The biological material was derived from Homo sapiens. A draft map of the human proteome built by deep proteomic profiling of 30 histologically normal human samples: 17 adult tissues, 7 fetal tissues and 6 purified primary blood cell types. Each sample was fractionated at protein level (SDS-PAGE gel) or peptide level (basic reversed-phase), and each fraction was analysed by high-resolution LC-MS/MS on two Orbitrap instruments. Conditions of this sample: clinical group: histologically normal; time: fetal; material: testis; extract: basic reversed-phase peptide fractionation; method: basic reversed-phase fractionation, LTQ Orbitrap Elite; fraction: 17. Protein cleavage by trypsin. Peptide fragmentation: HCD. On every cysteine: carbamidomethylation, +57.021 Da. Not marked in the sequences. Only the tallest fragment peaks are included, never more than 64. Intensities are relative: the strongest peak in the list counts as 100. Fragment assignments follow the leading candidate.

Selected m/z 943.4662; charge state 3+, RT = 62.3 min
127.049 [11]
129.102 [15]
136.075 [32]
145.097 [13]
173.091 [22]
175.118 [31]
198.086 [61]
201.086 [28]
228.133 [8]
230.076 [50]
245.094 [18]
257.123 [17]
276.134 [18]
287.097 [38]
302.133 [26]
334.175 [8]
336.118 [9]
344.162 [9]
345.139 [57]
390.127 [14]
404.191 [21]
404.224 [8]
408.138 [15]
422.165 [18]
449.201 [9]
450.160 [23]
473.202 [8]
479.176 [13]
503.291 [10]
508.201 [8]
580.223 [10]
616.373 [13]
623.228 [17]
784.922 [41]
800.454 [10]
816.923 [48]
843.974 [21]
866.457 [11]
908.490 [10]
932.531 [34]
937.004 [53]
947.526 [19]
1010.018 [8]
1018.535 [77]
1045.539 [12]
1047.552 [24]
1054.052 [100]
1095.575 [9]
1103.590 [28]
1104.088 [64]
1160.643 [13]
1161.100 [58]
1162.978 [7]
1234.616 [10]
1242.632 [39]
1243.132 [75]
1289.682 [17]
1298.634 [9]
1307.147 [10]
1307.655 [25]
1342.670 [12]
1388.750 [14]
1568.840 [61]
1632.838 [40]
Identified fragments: 175.118 = y1+ +R, 947.526 = y8+, 800.454 = y13++, 843.974 = y14++ +S, 908.490 = y15++ +E, 937.004 = y16++ +G, 1018.535 = y17++ +Y, 1054.052 = y18++ +A, 1103.590 = y19++ +V, 1161.100 = y20++ +D, 1242.632 = y21++ +Y, 1307.147 = y22++ +E, 1342.670 = y23++ +A, 345.139 = b3+ +[Carbamyl]-TAE, 508.201 = b4+ +Y, 623.228 = b5+ +D, 1010.018 = y17-NH3++, 1045.539 = y18-NH3++, 1298.634 = y22-NH3++, 198.086 = b2-H2O+, 173.091 = internal AE-CO, 201.086 = internal AE, 334.175 = internal VAY, 390.127 = internal EYD-H2O, 408.138 = internal EYD, 449.201 = internal YDVA, 479.176 = internal AEYD, 136.075 = imm Y, 1104.088 = y19++ iso1, 1243.132 = y21++ iso1, 1307.655 = y22++ iso1
Sequences that fit:
* [Carbamyl]-TAEYDVAYGESHLFRVPSYQALLR [very likely, 90%]
Formula: C128H190N34O39; Share of listed intensity explained: 59%; Backbone bonds with an ion: 13 of 23; From protein: Collagen alpha-1(VI) chain (COL6A1, P12109); Species: Homo sapiens